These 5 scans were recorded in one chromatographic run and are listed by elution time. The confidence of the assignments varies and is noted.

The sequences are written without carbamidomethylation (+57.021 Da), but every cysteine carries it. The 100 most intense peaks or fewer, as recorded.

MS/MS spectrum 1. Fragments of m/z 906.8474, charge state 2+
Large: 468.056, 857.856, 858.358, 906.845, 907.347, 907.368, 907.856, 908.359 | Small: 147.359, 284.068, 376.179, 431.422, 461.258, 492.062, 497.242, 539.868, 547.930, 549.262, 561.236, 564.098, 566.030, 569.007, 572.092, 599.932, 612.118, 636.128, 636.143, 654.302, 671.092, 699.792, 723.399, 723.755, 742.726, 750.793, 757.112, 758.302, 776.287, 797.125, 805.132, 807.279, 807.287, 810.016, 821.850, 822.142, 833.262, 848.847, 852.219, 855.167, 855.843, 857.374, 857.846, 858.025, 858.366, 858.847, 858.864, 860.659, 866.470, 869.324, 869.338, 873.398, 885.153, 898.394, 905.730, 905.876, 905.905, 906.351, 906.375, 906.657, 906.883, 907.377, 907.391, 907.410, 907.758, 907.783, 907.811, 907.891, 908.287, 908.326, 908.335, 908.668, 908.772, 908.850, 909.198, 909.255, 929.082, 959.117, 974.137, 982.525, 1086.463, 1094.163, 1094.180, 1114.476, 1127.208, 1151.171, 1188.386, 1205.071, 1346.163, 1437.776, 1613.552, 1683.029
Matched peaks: 906.845: precursor^2+ | 907.347: precursor^2+ isotope | 858.358: precursor-98^2+ isotope | 857.856: precursor-98^2+ | 807.279: y14^2+ | 858.864: precursor-98^2+ 2nd isotope | 561.236: b5 | 549.262: y5 | 1613.552: y14 | 758.302: y14-98^2+
Proposed peptide: AKPPS[Phospho]S[Phospho]SSTCTDSATR (doubtful) or AKPPS[Phospho]SSS[Phospho]TCTDSATR (doubtful) or AKPPS[Phospho]SS[Phospho]STCTDSATR (doubtful)
Same sequence; the site is what is uncertain.

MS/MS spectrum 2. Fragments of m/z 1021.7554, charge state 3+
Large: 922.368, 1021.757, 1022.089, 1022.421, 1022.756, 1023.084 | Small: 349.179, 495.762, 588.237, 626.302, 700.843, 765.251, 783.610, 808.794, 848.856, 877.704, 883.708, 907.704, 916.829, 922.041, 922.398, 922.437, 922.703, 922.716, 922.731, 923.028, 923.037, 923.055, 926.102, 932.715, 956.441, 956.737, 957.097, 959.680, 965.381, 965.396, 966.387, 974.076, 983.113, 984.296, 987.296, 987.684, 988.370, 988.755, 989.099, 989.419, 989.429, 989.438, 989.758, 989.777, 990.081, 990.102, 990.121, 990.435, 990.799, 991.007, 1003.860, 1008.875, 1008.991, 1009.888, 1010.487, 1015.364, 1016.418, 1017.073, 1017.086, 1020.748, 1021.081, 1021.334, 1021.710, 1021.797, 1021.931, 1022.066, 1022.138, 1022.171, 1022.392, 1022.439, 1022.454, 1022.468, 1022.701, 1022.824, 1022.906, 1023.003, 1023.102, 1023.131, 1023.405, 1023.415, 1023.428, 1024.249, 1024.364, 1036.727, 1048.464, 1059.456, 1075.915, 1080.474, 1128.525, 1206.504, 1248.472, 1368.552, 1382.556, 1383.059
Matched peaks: 1021.757: precursor^3+ | 989.099: precursor-98^3+ | 1383.059: y26^2+ isotope | 626.302: y5 | 989.429: precursor-98^3+ isotope | 700.843: y13^2+ | 989.758: precursor-98^3+ 2nd isotope | 988.370: b20-98^2+ | 1382.556: y26^2+ | 989.438: precursor-98^3+ isotope | 848.856: y15^2+ | 495.762: y9^2+ | 989.777: precursor-98^3+ 2nd isotope | 1075.915: y19^2+
Proposed peptide: VAEPGAEATSS[Phospho]TGEES[Phospho]GSEHPPAVPMHNK (tentative) or VAEPGAEATSS[Phospho]TGEESGS[Phospho]EHPPAVPMHNK (doubtful) or VAEPGAEATS[Phospho]STGEES[Phospho]GSEHPPAVPMHNK (doubtful)
Same sequence; the site is what is uncertain.

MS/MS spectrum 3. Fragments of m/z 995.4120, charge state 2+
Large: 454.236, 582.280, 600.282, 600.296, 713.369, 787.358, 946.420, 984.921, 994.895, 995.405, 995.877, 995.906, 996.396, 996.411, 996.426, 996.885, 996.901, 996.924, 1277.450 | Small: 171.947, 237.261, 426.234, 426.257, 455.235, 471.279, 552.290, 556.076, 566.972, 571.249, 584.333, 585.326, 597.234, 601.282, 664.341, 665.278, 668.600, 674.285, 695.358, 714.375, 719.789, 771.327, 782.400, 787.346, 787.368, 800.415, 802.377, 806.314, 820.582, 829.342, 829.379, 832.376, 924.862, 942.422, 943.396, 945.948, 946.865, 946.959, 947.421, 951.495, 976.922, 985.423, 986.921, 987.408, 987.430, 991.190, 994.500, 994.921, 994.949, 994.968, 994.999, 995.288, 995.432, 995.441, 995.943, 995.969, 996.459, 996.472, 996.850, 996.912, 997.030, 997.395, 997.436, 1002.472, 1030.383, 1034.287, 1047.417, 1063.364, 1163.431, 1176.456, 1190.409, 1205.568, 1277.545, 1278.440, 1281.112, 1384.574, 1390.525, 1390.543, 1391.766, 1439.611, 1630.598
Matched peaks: 995.405: precursor^2+ | 1277.450: y10 | 713.369: b6 | 787.358: y7 | 946.420: precursor-98^2+ | 600.282: b5 | 582.280: b5-18 | 1030.383: y8 | 601.282: b5 isotope | 942.422: b8-18 | 800.415: b7 | 782.400: b7-18 | 1190.409: y9 | 1390.543: y11 | 714.375: b6 isotope | 1630.598: y13-18 | 695.358: b6-18
Proposed peptide: EVLEEISCY[Phospho]PENNDAK (fairly confident)
Calculated monoisotopic mass: 1988.8075 Da | Share of listed intensity explained: 28% | Backbone bonds with an ion: 5 of 15

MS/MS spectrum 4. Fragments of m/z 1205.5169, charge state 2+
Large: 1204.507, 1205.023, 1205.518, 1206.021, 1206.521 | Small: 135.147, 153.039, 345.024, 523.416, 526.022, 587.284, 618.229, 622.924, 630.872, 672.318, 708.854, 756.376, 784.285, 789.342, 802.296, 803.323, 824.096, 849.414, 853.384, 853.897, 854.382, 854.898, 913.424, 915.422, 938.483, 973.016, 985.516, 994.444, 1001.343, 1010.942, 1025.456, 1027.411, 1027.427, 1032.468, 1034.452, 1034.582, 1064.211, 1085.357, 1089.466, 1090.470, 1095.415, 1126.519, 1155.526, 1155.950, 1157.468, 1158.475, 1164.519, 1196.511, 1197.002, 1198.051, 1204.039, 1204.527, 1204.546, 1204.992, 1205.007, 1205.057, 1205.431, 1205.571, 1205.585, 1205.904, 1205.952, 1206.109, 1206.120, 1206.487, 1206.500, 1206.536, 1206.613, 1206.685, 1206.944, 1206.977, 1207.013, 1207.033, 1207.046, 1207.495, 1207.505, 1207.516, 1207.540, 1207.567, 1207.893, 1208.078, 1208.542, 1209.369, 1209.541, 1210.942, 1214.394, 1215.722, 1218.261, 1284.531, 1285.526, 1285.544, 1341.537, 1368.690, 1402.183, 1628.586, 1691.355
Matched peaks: 1205.518: precursor^2+ | 1025.456: y22-18^2+ | 853.384: y19^2+ | 1341.537: b13 | 618.229: b4 | 1034.452: y22^2+ | 1284.531: b12 | 1197.002: precursor-18^2+ isotope | 1196.511: precursor-18^2+ | 672.318: y6 | 1285.526: b12 isotope | 1027.427: b9 | 1285.544: b12 isotope | 1126.519: y12 | 915.422: y9
Proposed peptide: VY[Phospho]FQSPPGAAGEGPGGADDEGPVR (fairly confident)
Calculated monoisotopic mass: 2409.0274 Da | Share of listed intensity explained: 25% | Backbone bonds with an ion: 8 of 23

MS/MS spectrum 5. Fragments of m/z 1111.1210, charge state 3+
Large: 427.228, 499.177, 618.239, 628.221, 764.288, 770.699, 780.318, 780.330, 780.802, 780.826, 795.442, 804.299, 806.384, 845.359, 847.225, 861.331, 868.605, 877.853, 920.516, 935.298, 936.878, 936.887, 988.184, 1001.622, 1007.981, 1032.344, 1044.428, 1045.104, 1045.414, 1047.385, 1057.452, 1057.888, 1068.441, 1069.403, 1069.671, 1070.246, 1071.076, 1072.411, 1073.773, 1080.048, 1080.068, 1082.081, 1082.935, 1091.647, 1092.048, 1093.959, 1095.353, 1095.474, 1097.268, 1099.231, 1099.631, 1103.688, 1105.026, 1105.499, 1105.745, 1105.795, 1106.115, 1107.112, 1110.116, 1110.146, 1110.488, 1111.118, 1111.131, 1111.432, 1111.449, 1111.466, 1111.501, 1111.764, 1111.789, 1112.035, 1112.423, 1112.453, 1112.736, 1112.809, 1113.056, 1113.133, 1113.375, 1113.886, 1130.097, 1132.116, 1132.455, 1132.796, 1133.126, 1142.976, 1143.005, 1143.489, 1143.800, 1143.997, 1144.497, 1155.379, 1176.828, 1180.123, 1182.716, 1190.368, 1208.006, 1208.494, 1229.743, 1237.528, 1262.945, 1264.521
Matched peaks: 1142.976: y19^2+ | 780.318: y12^2+ | 1111.118: precursor^3+ | 1111.449: precursor^3+ isotope | 1047.385: b11 | 936.887: y15^2+ | 780.826: y12^2+ isotope | 804.299: b8 | 861.331: b9 | 1264.521: y22^2+ | 618.239: b6 | 499.177: b5-18
Proposed peptide: DGDTQTDAGGEPDSLGQQPTDTPY[Phospho]EWDLDK (fairly confident)
Calculated monoisotopic mass: 3330.3362 Da | Share of listed intensity explained: 18% | Backbone bonds with an ion: 6 of 29

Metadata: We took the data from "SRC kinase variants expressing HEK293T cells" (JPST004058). Species: Homo sapiens. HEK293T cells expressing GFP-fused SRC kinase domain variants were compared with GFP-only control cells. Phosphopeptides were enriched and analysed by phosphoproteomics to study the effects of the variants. Recorded for this sample: strain: HEK293T; material: cell lysate; extract: TiO2 phosphopeptide enrichment. The protease here was trypsin.